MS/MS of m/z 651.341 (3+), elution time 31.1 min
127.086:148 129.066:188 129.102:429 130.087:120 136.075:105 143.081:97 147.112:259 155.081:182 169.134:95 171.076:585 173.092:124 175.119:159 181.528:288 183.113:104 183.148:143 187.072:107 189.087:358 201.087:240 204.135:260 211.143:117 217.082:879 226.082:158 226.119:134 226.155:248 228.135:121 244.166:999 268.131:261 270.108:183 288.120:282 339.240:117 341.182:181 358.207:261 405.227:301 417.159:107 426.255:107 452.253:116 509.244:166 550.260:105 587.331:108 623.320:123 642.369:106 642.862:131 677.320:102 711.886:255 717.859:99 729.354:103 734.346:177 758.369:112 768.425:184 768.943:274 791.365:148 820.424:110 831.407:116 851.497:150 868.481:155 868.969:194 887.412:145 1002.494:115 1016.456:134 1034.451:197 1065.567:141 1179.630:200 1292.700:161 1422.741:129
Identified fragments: y1 at 147.11 | y2 at 244.17 | y3 at 358.21 | y8 at 851.50 | y8++ at 426.26 | y13++ at 711.89 | y14++ at 768.43 | y16++ at 868.48 | b2 at 217.08 | b3 at 288.12 | b4 at 417.16 | y1-H2O at 129.10 | y1-NH3 at 130.09 | y2-H2O at 226.16 | y3-NH3 at 341.18 | b3-H2O at 270.11 | a2 at 189.09
Suggested sequence: TDAELNETARPLSPVNPK
P(correct): 90%
PTMs: none
Chemical formula: C83H138N24O30
Monoisotopic mass: 1951.0011 Da
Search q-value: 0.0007

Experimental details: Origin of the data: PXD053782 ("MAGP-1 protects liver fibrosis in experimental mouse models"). Sampled organism(s): Mus musculus. The sample: material: liver extracellular matrix scaffold; genotype: wild type (Mfap2+/+ littermate); treatment: carbon tetrachloride (CCl4) injection; time: 8 weeks of CCl4; extract: decellularized insoluble matrix, in-solution digest. Proteins were cut into peptides with trypsin. Fragmentation was carried out by HCD, with LTQ Orbitrap Elite as the instrument.